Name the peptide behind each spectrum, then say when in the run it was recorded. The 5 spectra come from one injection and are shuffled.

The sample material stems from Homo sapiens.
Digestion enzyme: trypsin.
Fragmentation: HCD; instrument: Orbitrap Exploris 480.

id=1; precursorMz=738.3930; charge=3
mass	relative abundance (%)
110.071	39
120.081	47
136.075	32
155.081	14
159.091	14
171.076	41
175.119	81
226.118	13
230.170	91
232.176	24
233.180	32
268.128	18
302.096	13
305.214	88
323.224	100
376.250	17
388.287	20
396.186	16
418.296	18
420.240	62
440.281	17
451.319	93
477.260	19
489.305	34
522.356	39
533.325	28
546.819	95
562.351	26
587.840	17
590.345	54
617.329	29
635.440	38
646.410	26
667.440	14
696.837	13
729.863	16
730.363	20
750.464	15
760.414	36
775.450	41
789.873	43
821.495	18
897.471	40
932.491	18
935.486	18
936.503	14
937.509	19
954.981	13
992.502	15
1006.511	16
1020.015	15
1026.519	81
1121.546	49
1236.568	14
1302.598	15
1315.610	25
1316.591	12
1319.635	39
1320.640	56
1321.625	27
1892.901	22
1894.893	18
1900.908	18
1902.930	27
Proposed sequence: [TMTpro]-DLLEC[Carbamidomethyl]ADDRADLAK[TMTpro]
Assignment confidence: firm, 99%
Fragment assignments: 451.319 (y1), 522.356 (y2), 635.440 (y3), 750.464 (y4), 821.495 (y5), 489.305 (y6(2+)), 546.819 (y7(2+)), 897.471 (y13(2+)), 420.240 (b1), 533.325 (b2), 646.410 (b3), 775.450 (b4), 935.486 (b5), 1006.511 (b6), 1121.546 (b7), 1236.568 (b8), 696.837 (b9(2+)), 789.873 (b11(2+)), 302.096 (int(ADD)), 305.214 (cleaved tag)
Retention time: 71.6 min

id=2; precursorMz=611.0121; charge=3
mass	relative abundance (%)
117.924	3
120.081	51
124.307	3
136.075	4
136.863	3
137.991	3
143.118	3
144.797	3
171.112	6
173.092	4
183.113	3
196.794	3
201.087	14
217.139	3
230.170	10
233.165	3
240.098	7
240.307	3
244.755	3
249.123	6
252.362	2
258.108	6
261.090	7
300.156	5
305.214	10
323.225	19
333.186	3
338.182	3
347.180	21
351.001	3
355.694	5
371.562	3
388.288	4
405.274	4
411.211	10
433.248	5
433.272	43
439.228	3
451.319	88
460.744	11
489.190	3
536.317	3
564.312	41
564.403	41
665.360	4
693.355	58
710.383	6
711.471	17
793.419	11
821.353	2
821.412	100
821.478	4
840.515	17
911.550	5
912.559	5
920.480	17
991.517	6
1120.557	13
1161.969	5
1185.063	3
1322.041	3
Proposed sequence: [TMTpro]-QMEQVAQ[Deamidated]FLK[TMTpro]
Assignment confidence: firm, 99%
Fragment assignments: 451.319 (y1), 564.403 (y2), 711.471 (y3), 840.515 (y4), 911.550 (y5), 433.272 (b1), 564.312 (b2), 693.355 (b3), 821.412 (b4), 920.480 (b5), 991.517 (b6), 1120.557 (b7), 405.274 (a1), 536.317 (a2), 665.360 (a3), 793.419 (a4), 143.118 (int(VA-CO)), 171.112 (int(VA)), 173.092 (int(AQ[Deamidated]-CO)), 201.087 (int(AQ[Deamidated])), 240.098 (int(EQ-H2O)), 258.108 (int(EQ)), 261.090 (int(ME)), 300.156 (int(VAQ[Deamidated])), 120.081 (imm. F), 305.214 (cleaved tag), 912.559 (y5 13C)
Retention time: 90.6 min

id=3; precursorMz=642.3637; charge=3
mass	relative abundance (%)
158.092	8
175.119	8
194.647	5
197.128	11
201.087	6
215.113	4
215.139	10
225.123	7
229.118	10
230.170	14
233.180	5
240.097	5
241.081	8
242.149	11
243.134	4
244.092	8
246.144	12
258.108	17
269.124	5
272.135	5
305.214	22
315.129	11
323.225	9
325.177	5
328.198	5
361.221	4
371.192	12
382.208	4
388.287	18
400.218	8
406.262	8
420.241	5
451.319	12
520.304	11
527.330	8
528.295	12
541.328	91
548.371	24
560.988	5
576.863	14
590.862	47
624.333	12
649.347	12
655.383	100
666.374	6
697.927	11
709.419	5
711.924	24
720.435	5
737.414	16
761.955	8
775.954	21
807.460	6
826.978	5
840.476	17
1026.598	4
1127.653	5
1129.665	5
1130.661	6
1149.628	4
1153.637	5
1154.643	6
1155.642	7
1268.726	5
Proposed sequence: [TMTpro]-TNEK[TMTpro]VELQELN
Assignment confidence: firm, 99%
Fragment assignments: 246.144 (y2), 406.262 (b1), 520.304 (b2), 649.347 (b3), 541.328 (b4(2+)), 590.862 (b5(2+)), 655.383 (b6(2+)), 711.924 (b7(2+)), 775.954 (b8(2+)), 840.476 (b9(2+)), 229.118 (y2-NH3), 215.139 (int(EL-CO)), 225.123 (int(EL-H2O)), 240.097 (int(QE-H2O)), 242.149 (int(LQ)), 243.134 (int(EL)), 244.092 (int(NE)), 258.108 (int(QE)), 371.192 (int(ELQ)), 305.214 (cleaved tag)
Retention time: 67.1 min

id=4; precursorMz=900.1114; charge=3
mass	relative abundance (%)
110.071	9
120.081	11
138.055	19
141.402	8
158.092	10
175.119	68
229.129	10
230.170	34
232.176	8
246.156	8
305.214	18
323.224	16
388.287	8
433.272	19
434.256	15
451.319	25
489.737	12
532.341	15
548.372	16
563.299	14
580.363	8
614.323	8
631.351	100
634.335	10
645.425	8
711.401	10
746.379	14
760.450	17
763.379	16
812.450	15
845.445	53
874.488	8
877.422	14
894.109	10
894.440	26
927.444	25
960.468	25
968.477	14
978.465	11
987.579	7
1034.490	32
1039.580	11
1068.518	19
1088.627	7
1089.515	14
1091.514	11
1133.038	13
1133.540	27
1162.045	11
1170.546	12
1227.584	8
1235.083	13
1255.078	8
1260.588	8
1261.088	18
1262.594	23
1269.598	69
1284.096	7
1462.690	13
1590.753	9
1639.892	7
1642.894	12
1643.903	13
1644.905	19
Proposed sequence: [TMTpro]-EEAENTLQSFRQ[Deamidated]DVDNASLAR
Assignment confidence: good, 95%
Fragment assignments: 175.119 (y1), 246.156 (y2), 631.351 (y6), 746.379 (y7), 845.445 (y8), 960.468 (y9), 1089.515 (y10), 968.477 (y17(2+)), 1068.518 (y19(2+)), 1133.038 (y20(2+)), 434.256 (b1), 563.299 (b2), 634.335 (b3), 763.379 (b4), 877.422 (b5), 978.465 (b6), 927.444 (b13(2+)), 1034.490 (b15(2+)), 1091.514 (b16(2+)), 1170.546 (b18(2+)), 158.092 (y1-NH3), 229.129 (y2-NH3), 614.323 (y6-NH3), 1462.690 (y13-NH3), 1590.753 (y14-NH3), 894.109 (precursor-H2O(3+)), 894.440 (precursor-NH3(3+)), 120.081 (imm. F), 305.214 (cleaved tag), 1133.540 (y20(2+) 13C)
Retention time: 81.2 min

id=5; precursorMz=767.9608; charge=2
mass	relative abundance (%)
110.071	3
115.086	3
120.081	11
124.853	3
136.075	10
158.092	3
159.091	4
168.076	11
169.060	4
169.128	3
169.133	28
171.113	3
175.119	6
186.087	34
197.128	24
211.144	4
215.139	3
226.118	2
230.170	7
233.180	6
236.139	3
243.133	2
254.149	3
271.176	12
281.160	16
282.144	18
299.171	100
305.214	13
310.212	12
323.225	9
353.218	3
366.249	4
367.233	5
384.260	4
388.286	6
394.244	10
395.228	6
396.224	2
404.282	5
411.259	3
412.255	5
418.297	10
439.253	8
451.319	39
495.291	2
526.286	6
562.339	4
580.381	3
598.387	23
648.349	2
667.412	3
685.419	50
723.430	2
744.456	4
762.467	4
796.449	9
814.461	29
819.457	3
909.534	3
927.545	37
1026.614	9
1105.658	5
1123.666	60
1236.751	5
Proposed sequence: QGLLPVLESFK[TMTpro]
Assignment confidence: firm, 99%
Fragment assignments: 451.319 (y1), 598.387 (y2), 685.419 (y3), 814.461 (y4), 927.545 (y5), 1026.614 (y6), 1123.666 (y7), 562.339 (y7(2+)), 1236.751 (y8), 186.087 (b2), 299.171 (b3), 412.255 (b4), 580.381 (y2-H2O), 667.412 (y3-H2O), 796.449 (y4-H2O), 909.534 (y5-H2O), 1105.658 (y7-H2O), 168.076 (b2-H2O), 169.060 (b2-NH3), 281.160 (b3-H2O), 282.144 (b3-NH3), 394.244 (b4-H2O), 395.228 (b4-NH3), 158.092 (a2), 271.176 (a3), 384.260 (a4), 169.133 (int(PV-CO)), 171.113 (int(GL)), 197.128 (int(PV)), 211.144 (int(LP)), 215.139 (int(LE-CO)), 243.133 (int(LE)), 310.212 (int(LPV)), 439.253 (int(PVLE)), 526.286 (int(PVLES)), 120.081 (imm. F), 305.214 (cleaved tag)
Retention time: 96.7 min